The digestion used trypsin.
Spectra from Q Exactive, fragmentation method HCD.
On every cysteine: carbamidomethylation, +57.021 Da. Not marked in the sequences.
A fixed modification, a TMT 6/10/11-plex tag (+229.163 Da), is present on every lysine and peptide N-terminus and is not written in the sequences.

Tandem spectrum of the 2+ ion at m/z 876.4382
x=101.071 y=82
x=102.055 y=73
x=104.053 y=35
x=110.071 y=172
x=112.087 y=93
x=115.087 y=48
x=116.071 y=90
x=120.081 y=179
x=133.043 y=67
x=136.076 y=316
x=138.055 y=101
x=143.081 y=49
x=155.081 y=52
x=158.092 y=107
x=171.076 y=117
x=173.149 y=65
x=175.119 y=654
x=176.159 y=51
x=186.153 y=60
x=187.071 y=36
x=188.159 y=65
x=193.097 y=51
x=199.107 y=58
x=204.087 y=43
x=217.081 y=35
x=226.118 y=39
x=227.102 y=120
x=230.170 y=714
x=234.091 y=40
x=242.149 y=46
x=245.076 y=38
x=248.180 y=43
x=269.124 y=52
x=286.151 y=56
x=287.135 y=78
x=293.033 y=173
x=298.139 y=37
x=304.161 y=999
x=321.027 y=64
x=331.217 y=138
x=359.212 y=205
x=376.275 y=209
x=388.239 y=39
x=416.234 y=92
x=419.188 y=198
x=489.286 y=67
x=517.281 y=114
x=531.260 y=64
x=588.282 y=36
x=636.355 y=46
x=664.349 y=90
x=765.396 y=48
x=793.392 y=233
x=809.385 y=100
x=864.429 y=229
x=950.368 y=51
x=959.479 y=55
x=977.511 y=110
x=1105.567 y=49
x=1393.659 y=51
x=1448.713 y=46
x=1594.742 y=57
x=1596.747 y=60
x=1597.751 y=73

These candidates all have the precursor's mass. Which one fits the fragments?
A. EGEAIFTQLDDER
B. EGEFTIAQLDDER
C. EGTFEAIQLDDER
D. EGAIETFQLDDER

Option C, EGTFEAIQLDDER. A count of matched b and y ions gives 9 for A, 11 for B, 14 for C and 9 for D.

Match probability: 0.99
Peak labels: y2 = 304.161, intact tag = 230.170, y1 = 175.119, b5 = 793.392, b6 = 864.429, b1 = 359.212, y3 = 419.188, imm(F) = 120.081, a1 = 331.217, b3 = 517.281, b7 = 977.511, y1-NH3 = 158.092, imm(R-NH3) = 112.087, b2 = 416.234, b4 = 664.349, imm(Q) = 101.071, y2-NH3 = 287.135, imm(E) = 102.055, a3 = 489.286, y2-H2O = 286.151, y8 = 959.479, y12 = 1393.659, b8 = 1105.567, a5 = 765.396, a4 = 636.355, b11 = 1448.713, internal IQ = 242.149, a2 = 388.239, internal DE = 245.076, internal DE-CO = 217.081